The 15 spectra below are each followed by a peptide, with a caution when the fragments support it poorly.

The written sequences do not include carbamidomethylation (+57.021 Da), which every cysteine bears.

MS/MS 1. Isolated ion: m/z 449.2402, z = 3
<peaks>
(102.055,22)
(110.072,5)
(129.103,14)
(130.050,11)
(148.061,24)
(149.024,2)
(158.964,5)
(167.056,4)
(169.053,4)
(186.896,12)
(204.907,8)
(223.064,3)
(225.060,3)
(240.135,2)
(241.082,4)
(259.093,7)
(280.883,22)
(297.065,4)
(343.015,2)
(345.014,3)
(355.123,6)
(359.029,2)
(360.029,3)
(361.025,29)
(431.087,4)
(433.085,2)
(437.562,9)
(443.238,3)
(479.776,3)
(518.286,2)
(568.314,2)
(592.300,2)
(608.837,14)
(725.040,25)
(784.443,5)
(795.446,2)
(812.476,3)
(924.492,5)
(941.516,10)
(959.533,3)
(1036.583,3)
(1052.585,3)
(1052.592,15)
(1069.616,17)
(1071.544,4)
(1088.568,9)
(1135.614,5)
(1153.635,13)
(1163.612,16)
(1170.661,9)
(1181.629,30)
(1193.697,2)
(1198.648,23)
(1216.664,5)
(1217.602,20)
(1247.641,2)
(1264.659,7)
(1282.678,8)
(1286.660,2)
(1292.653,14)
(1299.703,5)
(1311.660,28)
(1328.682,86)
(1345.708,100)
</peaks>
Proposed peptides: unknown
Observed mass: 1344.699 Da

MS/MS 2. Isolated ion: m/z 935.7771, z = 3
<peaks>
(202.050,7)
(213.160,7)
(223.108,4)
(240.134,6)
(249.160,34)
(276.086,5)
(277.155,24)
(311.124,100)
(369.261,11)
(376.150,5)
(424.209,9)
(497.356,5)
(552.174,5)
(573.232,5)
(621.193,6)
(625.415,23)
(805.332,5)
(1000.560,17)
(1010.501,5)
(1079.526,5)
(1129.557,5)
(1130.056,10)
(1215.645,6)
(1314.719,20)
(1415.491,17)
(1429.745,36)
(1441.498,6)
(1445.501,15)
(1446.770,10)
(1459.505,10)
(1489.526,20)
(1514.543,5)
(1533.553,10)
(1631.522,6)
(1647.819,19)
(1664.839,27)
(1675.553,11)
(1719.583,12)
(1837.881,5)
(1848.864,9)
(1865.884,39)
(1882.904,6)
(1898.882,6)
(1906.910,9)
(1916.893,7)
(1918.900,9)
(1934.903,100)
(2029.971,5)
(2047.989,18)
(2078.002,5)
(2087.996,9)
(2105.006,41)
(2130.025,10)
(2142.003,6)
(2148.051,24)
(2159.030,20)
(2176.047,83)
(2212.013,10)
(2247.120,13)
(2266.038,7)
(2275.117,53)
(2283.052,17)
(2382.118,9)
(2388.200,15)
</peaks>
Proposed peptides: {"VIRKQPYDNT(ph)VDWWCLGAVLYE": 0.50, "VIRKQPYDNTVDWWCLGAVLY(ph)E": 0.35}
Positional isomers that this scan does not fully resolve.
Source protein: Serine/threonine-protein kinase Sgk3 (SGK3, Q96BR1); Position in protein: 332-353; Observed mass: 2804.309 Da
Matched peaks under the best match:
<peaks>
(202.050,7) unknown
(213.160,7) b2
(223.108,4) unknown
(240.134,6) unknown
(249.160,34) unknown
(276.086,5) unknown
(277.155,24) unknown
(311.124,100) y2
(369.261,11) b3
(376.150,5) PYD internal
(424.209,9) y3
(497.356,5) b4
(552.174,5) unknown
(573.232,5) unknown
(621.193,6) unknown
(625.415,23) b5
(805.332,5) unknown
(1000.560,17) b8
(1010.501,5) unknown
(1079.526,5) unknown
(1129.557,5) unknown
(1130.056,10) unknown
(1215.645,6) unknown
(1314.719,20) unknown
(1415.491,17) unknown
(1429.745,36) unknown
(1441.498,6) unknown
(1445.501,15) unknown
(1446.770,10) unknown
(1459.505,10) unknown
(1489.526,20) unknown
(1514.543,5) unknown
(1533.553,10) unknown
(1631.522,6) unknown
(1647.819,19) unknown
(1664.839,27) unknown
(1675.553,11) unknown
(1719.583,12) unknown
(1837.881,5) unknown
(1848.864,9) unknown
(1865.884,39) unknown
(1882.904,6) unknown
(1898.882,6) unknown
(1906.910,9) unknown
(1916.893,7) unknown
(1918.900,9) unknown
(1934.903,100) unknown
(2029.971,5) unknown
(2047.989,18) unknown
(2078.002,5) unknown
(2087.996,9) unknown
(2105.006,41) unknown
(2130.025,10) unknown
(2142.003,6) unknown
(2148.051,24) unknown
(2159.030,20) unknown
(2176.047,83) unknown
(2212.013,10) b17
(2247.120,13) unknown
(2266.038,7) b18-NH3
(2275.117,53) unknown
(2283.052,17) b18
(2382.118,9) b19
(2388.200,15) unknown
</peaks>

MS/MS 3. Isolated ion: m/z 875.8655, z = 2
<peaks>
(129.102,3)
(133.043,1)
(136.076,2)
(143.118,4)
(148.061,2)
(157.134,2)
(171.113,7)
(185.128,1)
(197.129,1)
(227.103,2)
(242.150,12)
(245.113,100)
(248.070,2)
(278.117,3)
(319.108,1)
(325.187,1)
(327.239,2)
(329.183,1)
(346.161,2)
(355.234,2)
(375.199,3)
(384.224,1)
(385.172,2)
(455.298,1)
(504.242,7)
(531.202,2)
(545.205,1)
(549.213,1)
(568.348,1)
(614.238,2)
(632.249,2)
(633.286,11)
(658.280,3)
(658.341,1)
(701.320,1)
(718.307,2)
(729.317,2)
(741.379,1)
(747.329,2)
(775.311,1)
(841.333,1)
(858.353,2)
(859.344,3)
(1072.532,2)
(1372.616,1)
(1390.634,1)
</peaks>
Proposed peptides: {"GIAISDTTTT(ph)FCGTPE": 0.30, "GIAISDTT(ph)TTFCGTPE": 0.25, "GIAISDTTT(ph)TFCGTPE": 0.25, "GIAISDTTTTFCGT(ph)PE": 0.05}
Positional isomers that this scan does not fully resolve.
Source protein: Serine/threonine-protein kinase Sgk3 (SGK3, Q96BR1); Position in protein: 311-326; Observed mass: 1749.716 Da
Matched peaks under the best match:
<peaks>
(129.102,3) unknown
(133.043,1) imm C(cam)
(136.076,2) unknown
(143.118,4) a2
(148.061,2) y1
(157.134,2) IA-CO internal
(171.113,7) b2
(185.128,1) IA internal
(197.129,1) unknown
(227.103,2) y2-H2O
(242.150,12) b3
(245.113,100) y2
(248.070,2) unknown
(278.117,3) unknown
(319.108,1) CGT internal
(325.187,1) unknown
(327.239,2) a4
(329.183,1) unknown
(346.161,2) y3
(355.234,2) b4
(375.199,3) unknown
(384.224,1) unknown
(385.172,2) y4-H2O
(455.298,1) unknown
(504.242,7) unknown
(531.202,2) unknown
(545.205,1) y5-H2O
(549.213,1) unknown
(568.348,1) unknown
(614.238,2) unknown
(632.249,2) unknown
(633.286,11) unknown
(658.280,3) unknown
(658.341,1) b7
(701.320,1) unknown
(718.307,2) unknown
(729.317,2) unknown
(741.379,1) b8-H2O
(747.329,2) unknown
(775.311,1) unknown
(841.333,1) unknown
(858.353,2) unknown
(859.344,3) unknown
(1072.532,2) unknown
(1372.616,1) unknown
(1390.634,1) unknown
</peaks>

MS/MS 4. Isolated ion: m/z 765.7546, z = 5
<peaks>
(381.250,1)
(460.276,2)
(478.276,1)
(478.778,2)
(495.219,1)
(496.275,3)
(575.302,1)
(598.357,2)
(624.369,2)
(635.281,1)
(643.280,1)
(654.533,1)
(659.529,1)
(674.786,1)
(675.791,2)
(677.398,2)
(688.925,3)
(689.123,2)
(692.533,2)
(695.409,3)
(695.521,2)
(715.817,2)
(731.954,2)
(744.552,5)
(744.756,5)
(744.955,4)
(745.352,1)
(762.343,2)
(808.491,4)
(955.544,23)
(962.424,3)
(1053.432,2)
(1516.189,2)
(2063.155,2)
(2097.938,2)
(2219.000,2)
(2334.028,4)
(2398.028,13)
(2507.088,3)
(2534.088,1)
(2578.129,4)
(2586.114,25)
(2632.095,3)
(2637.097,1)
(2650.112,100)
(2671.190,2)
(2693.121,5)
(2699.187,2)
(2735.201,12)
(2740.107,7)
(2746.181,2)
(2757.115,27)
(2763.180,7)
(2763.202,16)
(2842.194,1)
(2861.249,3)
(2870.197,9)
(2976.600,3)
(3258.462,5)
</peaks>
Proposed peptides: unassigned
Observed mass: 3823.737 Da

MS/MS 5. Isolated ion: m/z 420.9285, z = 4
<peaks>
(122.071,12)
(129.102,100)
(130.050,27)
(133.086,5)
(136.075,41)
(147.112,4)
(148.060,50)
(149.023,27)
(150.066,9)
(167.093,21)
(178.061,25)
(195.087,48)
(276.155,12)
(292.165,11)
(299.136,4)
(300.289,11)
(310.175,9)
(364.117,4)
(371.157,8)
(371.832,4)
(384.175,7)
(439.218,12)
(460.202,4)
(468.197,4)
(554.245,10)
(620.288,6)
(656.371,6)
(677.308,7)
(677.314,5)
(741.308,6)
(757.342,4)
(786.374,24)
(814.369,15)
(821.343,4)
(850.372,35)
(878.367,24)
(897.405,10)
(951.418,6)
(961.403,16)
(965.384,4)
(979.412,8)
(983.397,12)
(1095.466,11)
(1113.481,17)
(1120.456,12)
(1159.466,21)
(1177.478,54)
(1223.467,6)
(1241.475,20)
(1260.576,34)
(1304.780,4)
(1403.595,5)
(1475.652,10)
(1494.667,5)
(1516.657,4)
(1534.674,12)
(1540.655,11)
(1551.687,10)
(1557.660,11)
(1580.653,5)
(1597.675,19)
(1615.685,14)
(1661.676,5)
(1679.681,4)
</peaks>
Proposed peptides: not identified
Observed mass: 1679.685 Da

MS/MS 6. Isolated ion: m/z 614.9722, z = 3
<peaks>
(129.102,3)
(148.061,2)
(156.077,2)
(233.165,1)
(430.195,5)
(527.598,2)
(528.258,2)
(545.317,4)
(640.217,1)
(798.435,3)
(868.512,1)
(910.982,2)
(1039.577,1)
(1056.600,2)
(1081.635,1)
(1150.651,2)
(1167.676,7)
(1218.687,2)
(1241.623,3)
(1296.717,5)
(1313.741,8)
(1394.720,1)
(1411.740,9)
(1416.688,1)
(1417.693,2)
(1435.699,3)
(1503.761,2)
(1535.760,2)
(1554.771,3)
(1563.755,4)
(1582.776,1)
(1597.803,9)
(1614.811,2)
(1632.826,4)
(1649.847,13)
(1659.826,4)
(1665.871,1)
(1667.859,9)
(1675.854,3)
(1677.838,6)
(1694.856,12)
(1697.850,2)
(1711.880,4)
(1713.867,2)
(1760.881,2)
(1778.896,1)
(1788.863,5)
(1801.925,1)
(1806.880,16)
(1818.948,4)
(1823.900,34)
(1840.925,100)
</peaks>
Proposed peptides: unknown
Observed mass: 1841.895 Da

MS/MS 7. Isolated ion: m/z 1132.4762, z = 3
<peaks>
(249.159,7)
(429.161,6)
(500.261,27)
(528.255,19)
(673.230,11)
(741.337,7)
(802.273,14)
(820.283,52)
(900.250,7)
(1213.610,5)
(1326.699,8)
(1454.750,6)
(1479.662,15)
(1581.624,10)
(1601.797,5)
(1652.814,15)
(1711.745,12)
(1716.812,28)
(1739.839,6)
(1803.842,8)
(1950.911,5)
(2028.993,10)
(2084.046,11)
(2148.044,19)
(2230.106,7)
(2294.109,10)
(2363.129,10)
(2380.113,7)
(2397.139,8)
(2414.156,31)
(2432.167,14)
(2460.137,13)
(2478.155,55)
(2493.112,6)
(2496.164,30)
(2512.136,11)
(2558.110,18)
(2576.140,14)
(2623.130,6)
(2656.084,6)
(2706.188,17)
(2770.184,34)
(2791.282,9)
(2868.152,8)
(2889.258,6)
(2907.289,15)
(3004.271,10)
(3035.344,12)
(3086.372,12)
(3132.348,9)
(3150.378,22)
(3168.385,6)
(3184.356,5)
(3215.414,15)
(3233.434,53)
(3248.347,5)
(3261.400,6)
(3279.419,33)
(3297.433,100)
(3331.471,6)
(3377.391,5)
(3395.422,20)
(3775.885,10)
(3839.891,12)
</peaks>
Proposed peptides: {"LYNHPDVRAFLQM(ox)DSPKHQSDPS(ph)EDEDE": 0.50, "LYNHPDVRAFLQM(ox)DSPKHQS(ph)DPSEDEDE": 0.50}
Positional isomers that this scan does not fully resolve.
Source protein: Serine/threonine-protein kinase Sgk3 (SGK3, Q96BR1); Position in protein: 107-134; Observed mass: 3394.407 Da
Matched peaks under the best match:
<peaks>
(249.159,7) a2
(429.161,6) unknown
(500.261,27) a4
(528.255,19) b4
(673.230,11) unknown
(741.337,7) unknown
(802.273,14) y7-H3PO4
(820.283,52) unknown
(900.250,7) y7
(1213.610,5) b10
(1326.699,8) b11
(1454.750,6) b12
(1479.662,15) unknown
(1581.624,10) y14-H3PO4
(1601.797,5) b13
(1652.814,15) b14-CH4SO
(1711.745,12) unknown
(1716.812,28) b14
(1739.839,6) b15-CH4SO
(1803.842,8) b15
(1950.911,5) unknown
(2028.993,10) b17
(2084.046,11) unknown
(2148.044,19) b18-H2O
(2230.106,7) b19-CH4SO
(2294.109,10) b19
(2363.129,10) b20-H2O
(2380.113,7) unknown
(2397.139,8) unknown
(2414.156,31) unknown
(2432.167,14) b21-CH4SO
(2460.137,13) unknown
(2478.155,55) b21-H2O
(2493.112,6) unknown
(2496.164,30) b21
(2512.136,11) unknown
(2558.110,18) y22-H3PO4
(2576.140,14) unknown
(2623.130,6) unknown
(2656.084,6) y22
(2706.188,17) unknown
(2770.184,34) y24-H3PO4
(2791.282,9) b24-H3PO4
(2868.152,8) y24
(2889.258,6) b24
(2907.289,15) unknown
(3004.271,10) b25
(3035.344,12) b26-H3PO4
(3086.372,12) unknown
(3132.348,9) unknown
(3150.378,22) b27-H3PO4
(3168.385,6) unknown
(3184.356,5) y27-H3PO4
(3215.414,15) unknown
(3233.434,53) unknown
(3248.347,5) b27
(3261.400,6) unknown
(3279.419,33) unknown
(3297.433,100) unknown
(3331.471,6) unknown
(3377.391,5) unknown
(3395.422,20) precursor
(3775.885,10) unknown
(3839.891,12) unknown
</peaks>

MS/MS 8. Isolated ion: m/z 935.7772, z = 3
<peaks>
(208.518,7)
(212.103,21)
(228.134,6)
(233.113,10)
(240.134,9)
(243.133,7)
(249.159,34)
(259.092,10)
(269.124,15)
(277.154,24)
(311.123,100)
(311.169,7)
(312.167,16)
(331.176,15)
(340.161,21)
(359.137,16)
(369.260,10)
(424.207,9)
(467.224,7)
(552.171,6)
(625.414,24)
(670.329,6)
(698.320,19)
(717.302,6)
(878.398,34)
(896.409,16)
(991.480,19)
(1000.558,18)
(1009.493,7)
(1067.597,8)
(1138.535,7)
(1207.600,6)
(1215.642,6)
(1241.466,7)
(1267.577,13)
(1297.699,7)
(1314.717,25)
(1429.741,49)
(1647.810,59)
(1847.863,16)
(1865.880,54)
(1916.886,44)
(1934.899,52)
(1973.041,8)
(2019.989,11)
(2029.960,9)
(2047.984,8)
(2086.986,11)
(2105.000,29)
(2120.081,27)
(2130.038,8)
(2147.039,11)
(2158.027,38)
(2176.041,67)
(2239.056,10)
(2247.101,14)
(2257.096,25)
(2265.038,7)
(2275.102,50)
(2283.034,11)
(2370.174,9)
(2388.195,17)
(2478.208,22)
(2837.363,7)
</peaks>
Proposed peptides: {"VIRKQPYDNT(ph)VDWWCLGAVLYE": 0.45, "VIRKQPYDNTVDWWCLGAVLY(ph)E": 0.40}
Positional isomers that this scan does not fully resolve.
Source protein: Serine/threonine-protein kinase Sgk3 (SGK3, Q96BR1); Position in protein: 332-353; Observed mass: 2804.310 Da
Matched peaks under the best match:
<peaks>
(208.518,7) unknown
(212.103,21) unknown
(228.134,6) unknown
(233.113,10) unknown
(240.134,9) unknown
(243.133,7) unknown
(249.159,34) unknown
(259.092,10) unknown
(269.124,15) unknown
(277.154,24) unknown
(311.123,100) y2
(311.169,7) unknown
(312.167,16) unknown
(331.176,15) unknown
(340.161,21) unknown
(359.137,16) unknown
(369.260,10) b3
(424.207,9) y3
(467.224,7) unknown
(552.171,6) unknown
(625.414,24) b5
(670.329,6) unknown
(698.320,19) unknown
(717.302,6) unknown
(878.398,34) unknown
(896.409,16) unknown
(991.480,19) unknown
(1000.558,18) b8
(1009.493,7) unknown
(1067.597,8) unknown
(1138.535,7) unknown
(1207.600,6) unknown
(1215.642,6) unknown
(1241.466,7) unknown
(1267.577,13) unknown
(1297.699,7) unknown
(1314.717,25) unknown
(1429.741,49) unknown
(1647.810,59) unknown
(1847.863,16) unknown
(1865.880,54) unknown
(1916.886,44) unknown
(1934.899,52) unknown
(1973.041,8) unknown
(2019.989,11) unknown
(2029.960,9) unknown
(2047.984,8) unknown
(2086.986,11) unknown
(2105.000,29) unknown
(2120.081,27) unknown
(2130.038,8) unknown
(2147.039,11) unknown
(2158.027,38) unknown
(2176.041,67) unknown
(2239.056,10) unknown
(2247.101,14) unknown
(2257.096,25) unknown
(2265.038,7) b18-H2O
(2275.102,50) unknown
(2283.034,11) b18
(2370.174,9) unknown
(2388.195,17) unknown
(2478.208,22) unknown
(2837.363,7) unknown
</peaks>

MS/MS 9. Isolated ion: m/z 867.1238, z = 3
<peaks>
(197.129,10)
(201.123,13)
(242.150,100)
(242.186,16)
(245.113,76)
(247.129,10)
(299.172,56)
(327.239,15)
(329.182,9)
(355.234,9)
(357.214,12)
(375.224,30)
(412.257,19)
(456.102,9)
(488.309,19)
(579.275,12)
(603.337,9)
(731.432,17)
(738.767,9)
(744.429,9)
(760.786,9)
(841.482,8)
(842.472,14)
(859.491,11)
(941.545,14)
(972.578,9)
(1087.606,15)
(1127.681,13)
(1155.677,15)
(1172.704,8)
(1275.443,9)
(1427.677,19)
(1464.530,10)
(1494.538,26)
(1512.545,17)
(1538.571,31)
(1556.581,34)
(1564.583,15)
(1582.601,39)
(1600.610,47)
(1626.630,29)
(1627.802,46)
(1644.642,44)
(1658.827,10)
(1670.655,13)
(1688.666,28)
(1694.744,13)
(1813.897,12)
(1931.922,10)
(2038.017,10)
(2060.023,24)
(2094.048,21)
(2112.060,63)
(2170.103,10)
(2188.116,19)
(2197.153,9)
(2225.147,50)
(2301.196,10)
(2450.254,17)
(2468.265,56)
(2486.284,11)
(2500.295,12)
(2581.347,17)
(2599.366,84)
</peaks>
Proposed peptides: unidentified
Observed mass: 2598.350 Da

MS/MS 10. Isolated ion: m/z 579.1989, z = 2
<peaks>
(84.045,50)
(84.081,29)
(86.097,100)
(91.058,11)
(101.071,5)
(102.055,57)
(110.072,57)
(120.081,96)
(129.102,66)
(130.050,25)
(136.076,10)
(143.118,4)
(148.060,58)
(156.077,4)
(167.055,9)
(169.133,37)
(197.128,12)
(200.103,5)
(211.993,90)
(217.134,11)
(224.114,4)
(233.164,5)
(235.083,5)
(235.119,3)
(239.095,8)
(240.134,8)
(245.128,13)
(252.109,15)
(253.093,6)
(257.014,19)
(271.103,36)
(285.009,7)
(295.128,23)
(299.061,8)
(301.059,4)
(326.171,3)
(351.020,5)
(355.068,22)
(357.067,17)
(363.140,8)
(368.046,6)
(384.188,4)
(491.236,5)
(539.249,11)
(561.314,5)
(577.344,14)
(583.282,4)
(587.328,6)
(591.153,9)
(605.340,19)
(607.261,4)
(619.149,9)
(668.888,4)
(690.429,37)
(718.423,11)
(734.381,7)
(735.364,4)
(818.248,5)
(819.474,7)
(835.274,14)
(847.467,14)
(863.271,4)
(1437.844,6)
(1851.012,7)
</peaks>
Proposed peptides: no peptide assigned
Observed mass: 1156.383 Da

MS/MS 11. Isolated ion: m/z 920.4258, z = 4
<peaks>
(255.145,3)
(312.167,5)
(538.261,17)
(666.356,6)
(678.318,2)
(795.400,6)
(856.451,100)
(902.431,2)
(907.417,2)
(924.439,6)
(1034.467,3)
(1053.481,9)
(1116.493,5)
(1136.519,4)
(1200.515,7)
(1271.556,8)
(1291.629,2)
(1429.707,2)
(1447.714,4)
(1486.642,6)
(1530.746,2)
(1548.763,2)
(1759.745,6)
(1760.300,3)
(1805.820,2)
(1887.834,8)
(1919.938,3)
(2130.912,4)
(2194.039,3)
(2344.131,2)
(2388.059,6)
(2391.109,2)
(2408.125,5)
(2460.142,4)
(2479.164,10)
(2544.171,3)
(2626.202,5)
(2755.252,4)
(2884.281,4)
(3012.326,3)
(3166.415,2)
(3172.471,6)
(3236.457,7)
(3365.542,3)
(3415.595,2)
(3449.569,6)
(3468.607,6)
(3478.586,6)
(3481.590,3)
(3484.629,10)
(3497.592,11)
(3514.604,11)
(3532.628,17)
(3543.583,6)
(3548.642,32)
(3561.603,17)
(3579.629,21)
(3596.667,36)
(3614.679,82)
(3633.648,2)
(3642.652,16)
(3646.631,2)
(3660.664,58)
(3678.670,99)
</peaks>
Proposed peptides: not identified
Observed mass: 3677.674 Da

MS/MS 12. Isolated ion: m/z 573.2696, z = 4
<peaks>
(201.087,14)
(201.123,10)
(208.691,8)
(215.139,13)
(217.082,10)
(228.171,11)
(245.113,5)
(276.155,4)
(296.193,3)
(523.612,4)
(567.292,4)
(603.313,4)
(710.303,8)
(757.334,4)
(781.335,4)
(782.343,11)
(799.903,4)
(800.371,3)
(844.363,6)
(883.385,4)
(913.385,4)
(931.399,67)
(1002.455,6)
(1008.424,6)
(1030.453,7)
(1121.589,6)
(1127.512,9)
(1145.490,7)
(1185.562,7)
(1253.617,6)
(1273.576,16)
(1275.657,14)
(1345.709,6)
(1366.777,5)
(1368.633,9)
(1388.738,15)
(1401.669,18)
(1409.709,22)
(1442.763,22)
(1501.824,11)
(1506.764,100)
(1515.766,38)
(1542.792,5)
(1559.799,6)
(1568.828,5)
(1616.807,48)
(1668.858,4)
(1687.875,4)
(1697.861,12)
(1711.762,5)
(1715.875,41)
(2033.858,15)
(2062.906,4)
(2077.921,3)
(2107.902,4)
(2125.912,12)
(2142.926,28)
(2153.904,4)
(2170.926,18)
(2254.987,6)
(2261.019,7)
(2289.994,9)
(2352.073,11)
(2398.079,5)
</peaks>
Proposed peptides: unknown
Observed mass: 2289.049 Da

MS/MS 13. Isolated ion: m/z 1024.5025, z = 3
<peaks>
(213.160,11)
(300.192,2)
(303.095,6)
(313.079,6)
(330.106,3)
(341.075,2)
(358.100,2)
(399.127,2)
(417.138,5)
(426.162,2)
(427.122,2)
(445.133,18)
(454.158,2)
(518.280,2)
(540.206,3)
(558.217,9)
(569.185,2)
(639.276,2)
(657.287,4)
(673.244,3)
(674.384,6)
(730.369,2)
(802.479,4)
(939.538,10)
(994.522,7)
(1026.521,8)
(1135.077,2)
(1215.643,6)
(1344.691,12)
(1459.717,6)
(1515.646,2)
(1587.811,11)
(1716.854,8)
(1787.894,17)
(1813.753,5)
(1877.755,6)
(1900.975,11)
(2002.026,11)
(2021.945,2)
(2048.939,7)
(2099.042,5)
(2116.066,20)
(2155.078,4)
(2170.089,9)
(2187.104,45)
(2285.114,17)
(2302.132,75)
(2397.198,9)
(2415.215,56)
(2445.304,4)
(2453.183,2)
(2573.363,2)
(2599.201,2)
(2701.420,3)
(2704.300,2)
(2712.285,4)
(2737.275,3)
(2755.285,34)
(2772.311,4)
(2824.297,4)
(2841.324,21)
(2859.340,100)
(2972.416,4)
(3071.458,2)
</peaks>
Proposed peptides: unassigned
Observed mass: 3070.486 Da

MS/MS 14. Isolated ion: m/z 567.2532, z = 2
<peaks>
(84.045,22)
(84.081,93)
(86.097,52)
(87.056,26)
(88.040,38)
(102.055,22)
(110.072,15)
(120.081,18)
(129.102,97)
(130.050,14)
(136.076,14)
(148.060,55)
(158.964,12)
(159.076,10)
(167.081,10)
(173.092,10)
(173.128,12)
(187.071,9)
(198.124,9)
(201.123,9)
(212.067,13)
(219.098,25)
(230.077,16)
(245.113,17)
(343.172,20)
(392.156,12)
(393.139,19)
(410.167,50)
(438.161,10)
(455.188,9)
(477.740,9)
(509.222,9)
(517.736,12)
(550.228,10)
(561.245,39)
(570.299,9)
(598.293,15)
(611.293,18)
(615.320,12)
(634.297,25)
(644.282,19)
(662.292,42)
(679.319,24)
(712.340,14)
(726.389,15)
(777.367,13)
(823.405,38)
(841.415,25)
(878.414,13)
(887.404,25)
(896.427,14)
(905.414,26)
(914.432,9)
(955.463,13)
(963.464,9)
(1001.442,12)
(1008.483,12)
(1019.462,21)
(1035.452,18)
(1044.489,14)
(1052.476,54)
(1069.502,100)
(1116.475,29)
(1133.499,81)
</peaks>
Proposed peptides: none found
Observed mass: 1132.492 Da

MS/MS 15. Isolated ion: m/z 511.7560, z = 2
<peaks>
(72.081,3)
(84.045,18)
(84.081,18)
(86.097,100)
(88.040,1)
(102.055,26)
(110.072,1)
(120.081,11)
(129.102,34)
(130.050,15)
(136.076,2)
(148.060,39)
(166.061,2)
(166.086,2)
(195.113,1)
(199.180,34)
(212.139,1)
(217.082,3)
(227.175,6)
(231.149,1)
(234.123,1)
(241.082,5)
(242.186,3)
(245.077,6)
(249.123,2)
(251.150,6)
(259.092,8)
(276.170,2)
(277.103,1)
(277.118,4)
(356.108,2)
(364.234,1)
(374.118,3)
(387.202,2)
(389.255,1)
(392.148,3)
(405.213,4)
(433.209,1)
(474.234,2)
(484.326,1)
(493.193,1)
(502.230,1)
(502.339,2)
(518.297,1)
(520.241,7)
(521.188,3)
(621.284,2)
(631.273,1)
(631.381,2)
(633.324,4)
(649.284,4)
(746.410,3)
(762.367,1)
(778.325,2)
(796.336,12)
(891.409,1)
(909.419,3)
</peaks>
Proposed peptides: {"LLKFEDEE": 0.95}
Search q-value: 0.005; Source protein: Threonine--tRNA ligase 1, cytoplasmic (TARS1, P26639); Position in protein: 141-148; Observed mass: 1021.497 Da
Matched peaks:
<peaks>
(72.081,3) unknown
(84.045,18) imm E-H2O
(84.081,18) imm K-NH3
(86.097,100) imm L/I
(88.040,1) imm D
(102.055,26) imm E
(110.072,1) unknown
(120.081,11) imm F
(129.102,34) unknown
(130.050,15) y1-H2O
(136.076,2) unknown
(148.060,39) y1
(166.061,2) unknown
(166.086,2) unknown
(195.113,1) unknown
(199.180,34) a2
(212.139,1) unknown
(217.082,3) ED-CO internal
(227.175,6) b2
(231.149,1) unknown
(234.123,1) unknown
(241.082,5) unknown
(242.186,3) LK internal
(245.077,6) ED internal
(249.123,2) FE-CO internal
(251.150,6) unknown
(259.092,8) y2-H2O
(276.170,2) KF internal
(277.103,1) y2
(277.118,4) FE internal
(356.108,2) unknown
(364.234,1) unknown
(374.118,3) y3-H2O
(387.202,2) KFE-H2O internal
(389.255,1) LKF internal
(392.148,3) unknown
(405.213,4) KFE internal
(433.209,1) unknown
(474.234,2) unknown
(484.326,1) b4-H2O
(493.193,1) unknown
(502.230,1) unknown
(502.339,2) b4
(518.297,1) LKFE internal
(520.241,7) KFED internal
(521.188,3) FEDE internal
(621.284,2) unknown
(631.273,1) unknown
(631.381,2) b5
(633.324,4) unknown
(649.284,4) unknown
(746.410,3) b6
(762.367,1) unknown
(778.325,2) y6-H2O
(796.336,12) y6
(891.409,1) y7-H2O
(909.419,3) y7
</peaks>

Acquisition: Taxon: Homo sapiens. Proteolysis was carried out with Glu-C. MS instrument: Q Exactive. These are deconvoluted peaks, so an ion of higher charge, the precursor included, can appear at its 1+ m/z.